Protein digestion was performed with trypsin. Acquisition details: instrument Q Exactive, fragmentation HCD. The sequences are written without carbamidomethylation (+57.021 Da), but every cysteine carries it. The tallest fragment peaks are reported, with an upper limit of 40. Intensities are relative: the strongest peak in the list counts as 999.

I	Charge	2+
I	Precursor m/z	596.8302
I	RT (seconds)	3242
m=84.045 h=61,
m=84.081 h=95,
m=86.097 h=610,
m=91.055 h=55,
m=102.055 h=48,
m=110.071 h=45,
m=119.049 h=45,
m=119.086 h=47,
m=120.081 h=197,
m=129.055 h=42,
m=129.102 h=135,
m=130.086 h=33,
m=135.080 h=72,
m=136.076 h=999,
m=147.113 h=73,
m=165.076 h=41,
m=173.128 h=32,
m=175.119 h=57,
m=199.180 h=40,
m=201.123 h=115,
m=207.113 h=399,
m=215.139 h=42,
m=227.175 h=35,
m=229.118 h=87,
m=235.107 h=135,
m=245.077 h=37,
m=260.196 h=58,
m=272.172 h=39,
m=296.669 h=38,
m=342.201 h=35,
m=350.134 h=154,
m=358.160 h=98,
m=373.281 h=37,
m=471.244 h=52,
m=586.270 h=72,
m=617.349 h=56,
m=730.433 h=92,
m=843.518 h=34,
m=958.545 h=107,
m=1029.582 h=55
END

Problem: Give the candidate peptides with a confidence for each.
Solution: YADIIDEILK
Probability correct: 0.99
Other candidates: -

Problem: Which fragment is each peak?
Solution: 84.05 -> immonium E-18, 84.08 -> immonium K-17, 86.10 -> immonium L/I, 102.06 -> immonium E, 129.10 -> y1-18, 130.09 -> y1-17, 136.08 -> immonium Y, 147.11 -> y1, 199.18 -> int II-28, 201.12 -> int DI-28, 207.11 -> a2, 227.18 -> int II, 229.12 -> int DI, 235.11 -> b2, 245.08 -> int DE, 260.20 -> y2, 342.20 -> int DII, 350.13 -> b3, 358.16 -> int IDE, 373.28 -> y3, 471.24 -> int IIDE, 617.35 -> y5, 730.43 -> y6, 843.52 -> y7, 958.55 -> y8, 1029.58 -> y9

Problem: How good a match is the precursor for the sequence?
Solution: Calc. m/z 596.8266, error +6.0 ppm.

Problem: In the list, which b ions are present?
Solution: b2 and b3.